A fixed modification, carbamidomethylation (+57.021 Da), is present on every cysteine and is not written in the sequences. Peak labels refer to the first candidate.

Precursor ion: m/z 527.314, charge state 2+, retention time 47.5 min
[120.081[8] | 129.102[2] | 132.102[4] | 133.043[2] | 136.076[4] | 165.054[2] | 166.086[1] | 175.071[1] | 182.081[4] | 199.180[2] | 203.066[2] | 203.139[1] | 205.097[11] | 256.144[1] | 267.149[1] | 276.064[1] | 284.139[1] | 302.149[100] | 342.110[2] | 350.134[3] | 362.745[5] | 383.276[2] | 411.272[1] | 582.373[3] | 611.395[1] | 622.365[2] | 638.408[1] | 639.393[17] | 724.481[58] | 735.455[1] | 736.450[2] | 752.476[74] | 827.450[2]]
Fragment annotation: 205.097: y1; 302.149: y2; 827.450: y7; 383.276: b3; 582.373: b5; 639.393: b6; 752.476: b7; 284.139: y2-H2O; 622.365: b6-NH3; 735.455: b7-NH3; 199.180: a2; 611.395: a6; 724.481: a7
Best match: LIRAQGLPW
Match probability: 0.99
Modifications: none; Calculated mass: 1052.6131 Da; Bond coverage: 6 of 8; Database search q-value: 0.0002; From protein: G-rich sequence factor 1 (GRSF1, Q12849); Protein's organism: Homo sapiens

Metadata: The sample originates from Homo sapiens. Recorded for this sample: strain: HEK 293T; extract: chymotrypsin digest. Proteins were digested with chymotrypsin. The instrument was Q Exactive, and the fragmentation method was HCD.